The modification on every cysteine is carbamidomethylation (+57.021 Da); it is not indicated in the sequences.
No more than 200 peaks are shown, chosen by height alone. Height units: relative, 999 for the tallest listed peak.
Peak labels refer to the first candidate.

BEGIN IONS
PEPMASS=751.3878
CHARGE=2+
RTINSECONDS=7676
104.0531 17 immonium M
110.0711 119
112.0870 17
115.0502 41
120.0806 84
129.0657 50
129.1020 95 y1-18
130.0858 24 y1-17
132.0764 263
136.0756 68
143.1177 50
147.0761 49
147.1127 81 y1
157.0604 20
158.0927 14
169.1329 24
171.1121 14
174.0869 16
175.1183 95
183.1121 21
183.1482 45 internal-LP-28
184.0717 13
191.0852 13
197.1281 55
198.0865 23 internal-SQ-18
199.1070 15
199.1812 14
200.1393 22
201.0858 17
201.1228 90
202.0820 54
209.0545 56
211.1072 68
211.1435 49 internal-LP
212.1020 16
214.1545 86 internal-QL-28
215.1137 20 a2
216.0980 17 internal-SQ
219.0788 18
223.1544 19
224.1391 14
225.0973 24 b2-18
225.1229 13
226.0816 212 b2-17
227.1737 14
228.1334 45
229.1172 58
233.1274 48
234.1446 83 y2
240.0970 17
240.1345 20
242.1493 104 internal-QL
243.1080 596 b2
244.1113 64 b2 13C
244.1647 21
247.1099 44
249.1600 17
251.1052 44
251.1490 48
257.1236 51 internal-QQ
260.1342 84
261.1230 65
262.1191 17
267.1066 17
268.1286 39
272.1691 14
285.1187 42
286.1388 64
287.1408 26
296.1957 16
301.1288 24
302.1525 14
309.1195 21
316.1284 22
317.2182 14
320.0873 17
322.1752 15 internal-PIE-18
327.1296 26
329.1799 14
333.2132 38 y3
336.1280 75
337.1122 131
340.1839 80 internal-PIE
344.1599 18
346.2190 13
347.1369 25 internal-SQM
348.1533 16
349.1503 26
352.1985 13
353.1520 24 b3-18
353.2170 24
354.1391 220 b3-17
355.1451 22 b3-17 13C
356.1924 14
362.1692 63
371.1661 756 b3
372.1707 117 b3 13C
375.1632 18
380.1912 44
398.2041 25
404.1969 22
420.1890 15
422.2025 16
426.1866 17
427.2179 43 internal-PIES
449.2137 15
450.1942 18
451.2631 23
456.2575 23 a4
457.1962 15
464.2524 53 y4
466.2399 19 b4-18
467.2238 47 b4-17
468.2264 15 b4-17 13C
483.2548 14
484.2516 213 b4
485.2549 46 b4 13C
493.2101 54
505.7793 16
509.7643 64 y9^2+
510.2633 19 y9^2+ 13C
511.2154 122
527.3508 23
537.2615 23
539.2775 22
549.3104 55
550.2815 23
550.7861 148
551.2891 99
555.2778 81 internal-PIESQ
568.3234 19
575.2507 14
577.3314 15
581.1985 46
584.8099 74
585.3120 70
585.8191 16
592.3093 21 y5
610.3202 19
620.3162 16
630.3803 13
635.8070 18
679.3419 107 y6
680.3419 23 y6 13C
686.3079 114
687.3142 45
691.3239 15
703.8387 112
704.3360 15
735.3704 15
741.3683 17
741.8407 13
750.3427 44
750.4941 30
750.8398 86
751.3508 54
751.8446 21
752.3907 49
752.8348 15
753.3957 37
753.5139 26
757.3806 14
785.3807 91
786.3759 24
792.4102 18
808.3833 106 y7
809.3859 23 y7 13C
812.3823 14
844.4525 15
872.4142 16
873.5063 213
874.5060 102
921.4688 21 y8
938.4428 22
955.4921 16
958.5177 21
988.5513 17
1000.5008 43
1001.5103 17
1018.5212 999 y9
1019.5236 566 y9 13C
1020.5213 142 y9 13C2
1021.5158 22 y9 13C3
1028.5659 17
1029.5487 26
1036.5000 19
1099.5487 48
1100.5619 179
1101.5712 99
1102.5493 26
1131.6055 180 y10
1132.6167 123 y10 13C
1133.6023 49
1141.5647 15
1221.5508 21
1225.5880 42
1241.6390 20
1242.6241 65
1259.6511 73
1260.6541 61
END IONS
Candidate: NQQLPIESQMVSK
Probability: 0.99
Competing matches: none
Molecular formula: C63H108N18O22S
Monoisotopic mass: 1500.7606 Da
Mass error: +0.3 ppm
Explained intensity: 49%
Source protein: U5 small nuclear ribonucleoprotein 200 kDa helicase (SNRNP200, O75643)
Organism: Homo sapiens
Precursor neutral mass: 1500.761 Da
Residues whose order the peaks leave open: N1-Q2

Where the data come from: The analysed material came from Homo sapiens. Sample details: strain: K562; treatment: none (nuclear proteome); extract: nuclear extract, FASP digest; method: label-free, SAX fractionation; fraction: SAX pH 11. Tandem mass spectra were obtained by HCD.